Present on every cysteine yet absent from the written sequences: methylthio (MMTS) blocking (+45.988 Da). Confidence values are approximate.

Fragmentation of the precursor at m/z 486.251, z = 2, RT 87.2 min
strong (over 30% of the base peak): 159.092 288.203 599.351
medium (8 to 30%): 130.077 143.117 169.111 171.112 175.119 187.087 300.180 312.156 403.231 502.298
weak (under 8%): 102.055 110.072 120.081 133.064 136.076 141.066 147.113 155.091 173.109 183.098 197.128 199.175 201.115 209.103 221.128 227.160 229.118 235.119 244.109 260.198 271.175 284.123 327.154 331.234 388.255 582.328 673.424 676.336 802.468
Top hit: EGWPVDIR
Est. probability: 99%
Modifications: none
Chemical formula: C44H66N12O13
Intensity explained: 67%
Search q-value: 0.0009
Neutral mass: 970.487 Da
Residues the ladder does not order: E1-W3
Marked peaks: 102.055 -> a1, 159.092 -> imm. W, 175.119 -> y1, 197.128 -> PV internal, 229.118 -> DI internal, 244.109 -> GW internal, 271.175 -> y2-NH3, 288.203 -> y2, 300.180 -> y5^2, 312.156 -> PVD internal, 403.231 -> y3, 502.298 -> y4, 582.328 -> y5-NH3, 599.351 -> y5

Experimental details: Sample organism: Gallus gallus. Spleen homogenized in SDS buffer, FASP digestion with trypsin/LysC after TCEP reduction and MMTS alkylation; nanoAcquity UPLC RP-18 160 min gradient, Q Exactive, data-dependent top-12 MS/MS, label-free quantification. Sample conditions: strain: specific-pathogen-free White Leghorn; material: spleen; time: 4 days post-infection. For digestion, trypsin was used. Recorded on Q Exactive.